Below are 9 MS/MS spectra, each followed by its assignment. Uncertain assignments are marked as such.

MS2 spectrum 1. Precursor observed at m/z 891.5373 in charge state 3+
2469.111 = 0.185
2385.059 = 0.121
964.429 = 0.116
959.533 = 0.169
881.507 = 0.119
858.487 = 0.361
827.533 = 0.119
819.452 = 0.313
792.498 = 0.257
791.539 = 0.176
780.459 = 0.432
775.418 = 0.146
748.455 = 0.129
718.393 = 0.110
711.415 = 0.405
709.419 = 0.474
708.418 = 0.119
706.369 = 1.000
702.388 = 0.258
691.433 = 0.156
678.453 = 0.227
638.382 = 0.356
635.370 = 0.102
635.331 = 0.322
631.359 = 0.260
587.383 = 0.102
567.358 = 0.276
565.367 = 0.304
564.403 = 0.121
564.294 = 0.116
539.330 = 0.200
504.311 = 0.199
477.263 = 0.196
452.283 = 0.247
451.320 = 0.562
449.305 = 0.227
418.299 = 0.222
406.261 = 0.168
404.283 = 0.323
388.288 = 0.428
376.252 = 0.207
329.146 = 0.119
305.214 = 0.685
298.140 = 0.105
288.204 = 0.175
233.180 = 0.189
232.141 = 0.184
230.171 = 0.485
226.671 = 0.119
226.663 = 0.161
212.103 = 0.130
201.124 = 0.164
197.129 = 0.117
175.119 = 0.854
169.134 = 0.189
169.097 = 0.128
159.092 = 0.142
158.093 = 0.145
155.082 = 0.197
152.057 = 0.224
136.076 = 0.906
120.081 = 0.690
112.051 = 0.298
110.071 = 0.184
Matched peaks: 120.081 is imm(F) | 305.214 is cleaved tag | 451.320 is y1 | 565.367 is b2 | 792.498 is y4 | 452.283 is b1 | 678.453 is b3 | 791.539 is b4 | 564.403 is y2
Peptide: (+304.21)-FLILPDM(+15.99)LK(+304.21)NAPMLK(+304.21)
Confidence: 98%

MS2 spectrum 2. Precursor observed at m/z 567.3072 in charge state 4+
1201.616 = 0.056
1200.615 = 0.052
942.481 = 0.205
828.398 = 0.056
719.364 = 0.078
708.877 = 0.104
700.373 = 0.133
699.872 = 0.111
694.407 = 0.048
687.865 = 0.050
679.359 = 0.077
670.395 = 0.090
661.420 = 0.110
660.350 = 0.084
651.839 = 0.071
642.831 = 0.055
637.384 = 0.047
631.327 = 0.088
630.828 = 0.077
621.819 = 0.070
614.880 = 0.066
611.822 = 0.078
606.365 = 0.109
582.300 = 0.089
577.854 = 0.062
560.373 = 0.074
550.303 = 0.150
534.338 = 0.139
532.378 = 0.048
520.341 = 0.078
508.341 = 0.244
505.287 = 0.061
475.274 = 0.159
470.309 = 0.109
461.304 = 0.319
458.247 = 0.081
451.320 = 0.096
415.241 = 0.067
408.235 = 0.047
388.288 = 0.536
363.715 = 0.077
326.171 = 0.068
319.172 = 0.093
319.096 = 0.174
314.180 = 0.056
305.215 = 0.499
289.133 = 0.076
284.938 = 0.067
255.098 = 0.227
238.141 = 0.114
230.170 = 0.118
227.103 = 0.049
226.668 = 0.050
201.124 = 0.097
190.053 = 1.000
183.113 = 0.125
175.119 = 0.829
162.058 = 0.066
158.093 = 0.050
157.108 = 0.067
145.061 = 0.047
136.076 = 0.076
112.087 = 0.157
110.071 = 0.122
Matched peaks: 190.053 is b1 | 175.119 is y1 | 305.215 is cleaved tag | 255.098 is b2-CH4SO | 319.096 is b2 | 475.274 is y4 | 112.087 is imm(R-NH3) | 700.373 is y13-H2O(2+) isotope | 238.141 is y4(2+) | 699.872 is y13-H2O(2+) | 661.420 is int. EVK(+304.21) | 708.877 is y13(2+) | 660.350 is y12(2+) | 458.247 is y4-NH3 | 611.822 is y11(2+) | 651.839 is y12-NH3(2+) | 157.108 is y1-H2O | 162.058 is a1 | 505.287 is int. PPPGR | 158.093 is y1-NH3 | 408.235 is int. PPGR
Peptide: (+42.01)-M(+15.99)EVK(+304.21)PPPGRPQPDSGRR
Confidence: 90%

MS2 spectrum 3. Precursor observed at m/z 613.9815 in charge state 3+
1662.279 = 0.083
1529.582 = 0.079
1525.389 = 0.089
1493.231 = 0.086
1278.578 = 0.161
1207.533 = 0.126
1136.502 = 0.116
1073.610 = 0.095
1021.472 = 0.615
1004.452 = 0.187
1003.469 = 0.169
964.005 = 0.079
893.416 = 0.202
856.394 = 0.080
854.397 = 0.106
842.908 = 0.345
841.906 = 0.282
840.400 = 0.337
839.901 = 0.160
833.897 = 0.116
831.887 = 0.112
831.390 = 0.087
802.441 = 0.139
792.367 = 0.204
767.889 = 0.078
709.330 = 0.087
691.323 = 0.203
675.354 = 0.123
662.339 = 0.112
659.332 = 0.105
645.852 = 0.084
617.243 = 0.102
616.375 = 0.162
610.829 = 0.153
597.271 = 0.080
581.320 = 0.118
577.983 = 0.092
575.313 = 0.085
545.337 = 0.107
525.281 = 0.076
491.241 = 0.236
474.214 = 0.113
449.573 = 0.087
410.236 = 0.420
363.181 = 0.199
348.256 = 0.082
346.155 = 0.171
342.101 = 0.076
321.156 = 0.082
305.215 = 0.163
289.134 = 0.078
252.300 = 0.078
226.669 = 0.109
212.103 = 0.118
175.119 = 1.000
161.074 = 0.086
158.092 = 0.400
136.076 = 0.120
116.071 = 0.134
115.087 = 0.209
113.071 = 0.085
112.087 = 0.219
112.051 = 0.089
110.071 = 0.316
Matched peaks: 175.119 is y1 | 1021.472 is y9 | 410.236 is b5(2+) | 158.092 is y1-NH3 | 491.241 is y4 | 112.087 is imm(R-NH3) | 792.367 is y7 | 691.323 is y6 | 893.416 is y8 | 363.181 is y3 | 1004.452 is y9-NH3 | 346.155 is y3-NH3 | 1003.469 is y9-H2O | 305.215 is cleaved tag | 616.375 is b3-NH3 | 1278.578 is y12 | 610.829 is b9(2+) | 802.441 is b5-NH3 | 1207.533 is y11 | 675.354 is b10(2+) | 1136.502 is y10 | 474.214 is y4-NH3 | 545.337 is b2-NH3 | 709.330 is y13-NH3(2+) | 575.313 is b8(2+) | 289.134 is y2-NH3 | 767.889 is b12(2+)
Peptide: (+304.21)-TRAADQTTAEQGMR
Confidence: 99%

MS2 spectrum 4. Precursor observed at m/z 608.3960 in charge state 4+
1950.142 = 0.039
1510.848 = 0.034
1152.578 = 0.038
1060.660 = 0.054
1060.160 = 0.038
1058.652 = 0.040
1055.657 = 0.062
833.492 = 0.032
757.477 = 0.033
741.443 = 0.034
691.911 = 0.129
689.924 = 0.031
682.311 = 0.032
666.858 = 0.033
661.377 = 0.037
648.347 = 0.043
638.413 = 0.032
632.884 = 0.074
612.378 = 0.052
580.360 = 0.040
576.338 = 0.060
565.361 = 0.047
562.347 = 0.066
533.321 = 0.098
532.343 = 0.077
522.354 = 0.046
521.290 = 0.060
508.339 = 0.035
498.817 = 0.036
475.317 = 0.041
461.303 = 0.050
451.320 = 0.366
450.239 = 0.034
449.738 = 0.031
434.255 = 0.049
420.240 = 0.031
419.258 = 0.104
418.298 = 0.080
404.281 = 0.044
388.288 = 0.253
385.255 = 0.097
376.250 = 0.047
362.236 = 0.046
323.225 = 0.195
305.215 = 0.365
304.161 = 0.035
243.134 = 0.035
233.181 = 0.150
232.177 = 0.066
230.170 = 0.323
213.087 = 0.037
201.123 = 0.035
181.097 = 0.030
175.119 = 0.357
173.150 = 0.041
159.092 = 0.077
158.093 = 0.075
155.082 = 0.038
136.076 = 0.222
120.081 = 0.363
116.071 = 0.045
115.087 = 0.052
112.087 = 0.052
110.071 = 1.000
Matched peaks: 451.320 is y1 | 305.215 is cleaved tag | 632.884 is b6(2+) | 576.338 is b5(2+) | 362.236 is b1
Peptide: (+304.21)-GK(+304.21)PMELIIGK(+304.21)K(+304.21)
Confidence: 65%
Other candidates: (+304.21)-NIIGK(+304.21)GGANIK(+304.21)K(+304.21) isolated at M+1, probability 25%

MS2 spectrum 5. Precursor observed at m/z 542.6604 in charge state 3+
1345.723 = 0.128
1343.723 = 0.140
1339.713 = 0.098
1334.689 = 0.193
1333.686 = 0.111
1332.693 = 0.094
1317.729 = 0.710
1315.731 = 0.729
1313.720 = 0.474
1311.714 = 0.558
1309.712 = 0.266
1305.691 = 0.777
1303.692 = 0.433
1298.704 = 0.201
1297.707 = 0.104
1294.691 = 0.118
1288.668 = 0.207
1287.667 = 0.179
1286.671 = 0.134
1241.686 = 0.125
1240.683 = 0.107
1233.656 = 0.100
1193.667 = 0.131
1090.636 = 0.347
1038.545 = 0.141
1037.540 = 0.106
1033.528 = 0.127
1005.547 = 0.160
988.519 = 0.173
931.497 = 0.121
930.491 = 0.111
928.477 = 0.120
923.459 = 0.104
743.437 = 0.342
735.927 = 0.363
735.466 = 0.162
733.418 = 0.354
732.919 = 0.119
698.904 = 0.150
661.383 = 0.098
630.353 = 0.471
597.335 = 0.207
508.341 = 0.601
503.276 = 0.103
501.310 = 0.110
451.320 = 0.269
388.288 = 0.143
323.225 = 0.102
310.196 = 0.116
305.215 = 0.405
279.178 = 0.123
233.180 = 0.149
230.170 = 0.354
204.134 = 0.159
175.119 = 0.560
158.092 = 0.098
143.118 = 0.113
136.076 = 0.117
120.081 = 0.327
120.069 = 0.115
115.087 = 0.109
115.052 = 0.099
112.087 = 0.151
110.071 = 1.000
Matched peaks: 508.341 is y2 | 630.353 is b3-NH3 | 305.215 is cleaved tag | 743.437 is b4-NH3 | 451.320 is y1 | 988.519 is b7-NH3 | 735.466 is y5 | 1005.547 is b7 | 112.087 is imm(R-NH3) | 931.497 is b6-NH3 | 501.310 is b2-NH3 | 503.276 is b7(2+)
Peptide: (+304.21)-GRELMGGIGK(+304.21)
Confidence: 90%

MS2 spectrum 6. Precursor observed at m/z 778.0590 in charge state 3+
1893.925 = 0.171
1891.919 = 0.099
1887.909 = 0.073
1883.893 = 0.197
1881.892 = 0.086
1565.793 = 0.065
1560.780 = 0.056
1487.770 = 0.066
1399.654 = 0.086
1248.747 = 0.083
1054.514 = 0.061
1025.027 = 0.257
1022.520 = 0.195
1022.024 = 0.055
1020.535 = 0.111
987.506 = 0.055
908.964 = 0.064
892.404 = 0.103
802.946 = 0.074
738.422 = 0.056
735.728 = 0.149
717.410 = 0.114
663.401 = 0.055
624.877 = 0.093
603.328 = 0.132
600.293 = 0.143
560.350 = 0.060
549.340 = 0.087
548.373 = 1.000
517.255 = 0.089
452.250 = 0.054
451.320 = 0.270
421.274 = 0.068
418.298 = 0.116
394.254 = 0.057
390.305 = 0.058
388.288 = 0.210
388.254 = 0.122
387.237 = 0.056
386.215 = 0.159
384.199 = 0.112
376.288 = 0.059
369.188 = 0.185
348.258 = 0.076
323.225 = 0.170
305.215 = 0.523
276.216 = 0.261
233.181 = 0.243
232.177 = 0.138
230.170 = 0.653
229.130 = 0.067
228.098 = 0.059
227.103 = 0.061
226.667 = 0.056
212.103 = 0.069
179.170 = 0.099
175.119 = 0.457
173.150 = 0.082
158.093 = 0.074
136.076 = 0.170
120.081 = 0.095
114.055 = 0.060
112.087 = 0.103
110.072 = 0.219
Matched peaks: 305.215 is cleaved tag | 175.119 is y1 | 369.188 is y3-NH3 | 136.076 is imm(Y) | 386.215 is y3 | 600.293 is y5-CH4SO | 717.410 is b4-CH4SO | 112.087 is imm(R-NH3) | 892.404 is y7-CH4SO | 517.255 is y4 | 158.093 is y1-NH3 | 1487.770 is y9-CH4SO | 452.250 is b1
Peptide: (+304.21)-M(+15.99)SIEYK(+304.21)YEM(+15.99)MPNR
Confidence: 85%
Other candidates: (+304.21)-M(+15.99)SIEYK(+304.21)YEMM(+15.99)PNR, probability 5%

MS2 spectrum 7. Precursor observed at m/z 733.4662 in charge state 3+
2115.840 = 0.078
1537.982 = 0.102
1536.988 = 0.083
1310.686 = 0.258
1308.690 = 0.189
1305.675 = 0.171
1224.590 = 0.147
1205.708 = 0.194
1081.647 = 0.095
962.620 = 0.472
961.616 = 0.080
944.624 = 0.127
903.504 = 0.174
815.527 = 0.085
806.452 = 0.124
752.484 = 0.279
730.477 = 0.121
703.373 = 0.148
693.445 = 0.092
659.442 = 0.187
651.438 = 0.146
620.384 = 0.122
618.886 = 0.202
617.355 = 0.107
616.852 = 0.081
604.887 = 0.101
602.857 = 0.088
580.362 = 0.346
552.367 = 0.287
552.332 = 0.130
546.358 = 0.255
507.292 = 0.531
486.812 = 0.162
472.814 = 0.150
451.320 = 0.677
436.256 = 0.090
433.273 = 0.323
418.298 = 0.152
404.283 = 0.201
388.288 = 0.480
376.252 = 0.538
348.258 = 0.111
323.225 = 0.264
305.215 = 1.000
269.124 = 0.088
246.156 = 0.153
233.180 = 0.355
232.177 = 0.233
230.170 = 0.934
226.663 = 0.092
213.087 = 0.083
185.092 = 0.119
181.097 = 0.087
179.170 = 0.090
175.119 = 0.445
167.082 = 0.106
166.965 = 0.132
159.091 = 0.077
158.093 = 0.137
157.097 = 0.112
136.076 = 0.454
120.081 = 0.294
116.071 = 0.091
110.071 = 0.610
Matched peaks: 305.215 is cleaved tag | 451.320 is y1 | 376.252 is b1 | 507.292 is b2 | 962.620 is y6 | 552.367 is y2 | 752.484 is y4 | 618.886 is b6(2+) | 472.814 is y6-H2O(2+) | 651.438 is y3 | 730.477 is int. PVTK(+304.21) | 348.258 is a1
Peptide: (+304.21)-AMPVTK(+304.21)PITVTK(+304.21)
Confidence: 99%

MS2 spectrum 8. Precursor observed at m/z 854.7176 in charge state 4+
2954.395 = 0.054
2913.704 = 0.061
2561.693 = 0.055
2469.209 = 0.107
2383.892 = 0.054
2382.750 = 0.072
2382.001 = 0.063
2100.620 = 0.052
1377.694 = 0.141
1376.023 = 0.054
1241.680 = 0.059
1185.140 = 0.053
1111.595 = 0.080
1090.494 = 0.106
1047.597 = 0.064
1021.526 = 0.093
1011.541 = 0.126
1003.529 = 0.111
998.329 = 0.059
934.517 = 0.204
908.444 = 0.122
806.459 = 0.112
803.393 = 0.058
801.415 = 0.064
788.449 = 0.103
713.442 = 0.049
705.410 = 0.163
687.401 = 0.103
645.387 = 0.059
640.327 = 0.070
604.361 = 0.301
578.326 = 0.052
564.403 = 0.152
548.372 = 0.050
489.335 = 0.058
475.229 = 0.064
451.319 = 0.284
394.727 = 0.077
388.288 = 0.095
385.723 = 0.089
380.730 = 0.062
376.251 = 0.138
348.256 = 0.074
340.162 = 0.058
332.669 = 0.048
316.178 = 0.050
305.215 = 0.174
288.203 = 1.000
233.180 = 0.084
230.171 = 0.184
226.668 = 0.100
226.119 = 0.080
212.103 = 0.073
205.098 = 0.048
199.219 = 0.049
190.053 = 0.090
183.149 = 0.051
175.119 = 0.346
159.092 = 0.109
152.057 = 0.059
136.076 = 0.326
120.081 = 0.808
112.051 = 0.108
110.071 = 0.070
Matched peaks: 288.203 is y2 | 120.081 is imm(F) | 175.119 is y1 | 604.361 is b3 | 934.517 is b6 | 305.215 is cleaved tag | 705.410 is b4 | 1377.694 is y10 | 376.251 is b1 | 1011.541 is y13(2+) | 806.459 is b5 | 159.092 is imm(W) | 687.401 is b4-H2O | 788.449 is b5-H2O | 1111.595 is y15(2+) | 348.256 is a1 | 1047.597 is b7 | 1241.680 is y17(2+) | 645.387 is int. PK(+304.21)D | 489.335 is b2 | 1185.140 is y16(2+)
Peptide: (+304.21)-AIDTTQLFSLPK(+304.21)DFWEQEVRDIR
Confidence: 99%

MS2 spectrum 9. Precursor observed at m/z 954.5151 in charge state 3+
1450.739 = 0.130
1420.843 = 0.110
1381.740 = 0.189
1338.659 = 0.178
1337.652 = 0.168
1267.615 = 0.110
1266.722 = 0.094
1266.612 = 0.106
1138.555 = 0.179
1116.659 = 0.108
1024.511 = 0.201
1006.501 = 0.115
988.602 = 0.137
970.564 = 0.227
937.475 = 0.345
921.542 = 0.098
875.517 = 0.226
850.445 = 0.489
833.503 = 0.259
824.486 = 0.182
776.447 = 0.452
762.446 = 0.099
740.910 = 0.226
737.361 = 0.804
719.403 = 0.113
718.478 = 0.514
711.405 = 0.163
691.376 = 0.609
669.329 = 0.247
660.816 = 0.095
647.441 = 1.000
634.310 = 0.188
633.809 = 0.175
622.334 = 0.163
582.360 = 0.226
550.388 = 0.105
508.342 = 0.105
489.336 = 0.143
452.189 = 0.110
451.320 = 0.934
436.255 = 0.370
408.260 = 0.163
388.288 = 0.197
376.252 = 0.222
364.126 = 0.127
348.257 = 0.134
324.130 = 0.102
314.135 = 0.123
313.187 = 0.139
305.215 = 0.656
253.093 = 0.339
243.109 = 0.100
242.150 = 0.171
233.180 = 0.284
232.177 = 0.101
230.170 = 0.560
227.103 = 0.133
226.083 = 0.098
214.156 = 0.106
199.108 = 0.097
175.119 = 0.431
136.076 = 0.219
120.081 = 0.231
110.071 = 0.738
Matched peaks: 647.441 is y3 | 451.320 is y1 | 737.361 is b3 | 110.071 is imm(H) | 305.215 is cleaved tag | 718.478 is y4 | 850.445 is b4 | 436.255 is b1 | 937.475 is b5 | 253.093 is int. HD | 833.503 is y5 | 970.564 is y6 | 1024.511 is b6 | 1138.555 is b7 | 1338.659 is b9 isotope | 242.150 is int. IQ | 1337.652 is b9 | 408.260 is a1 | 622.334 is b2 | 313.187 is int. QAI | 1450.739 is b10 | 1006.501 is b6-H2O | 1267.615 is b8 isotope | 452.189 is int. AQHD | 1266.612 is b8 | 214.156 is int. IQ-CO | 550.388 is y2 | 324.130 is int. HDA | 243.109 is int. NQ | 762.446 is y11(2+)
Peptide: (+304.21)-MWDLSSNQAIQIAQHDAPVK(+304.21) isolated at M+1
Confidence: 90%

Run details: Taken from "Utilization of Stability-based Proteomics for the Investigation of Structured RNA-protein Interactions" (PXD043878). The sample derives from Homo sapiens. Recorded for this sample: strain: LNCaP; material: nuclear lysate. Protease used: trypsin. The instrument was Orbitrap Exploris 480, and the fragmentation method was HCD.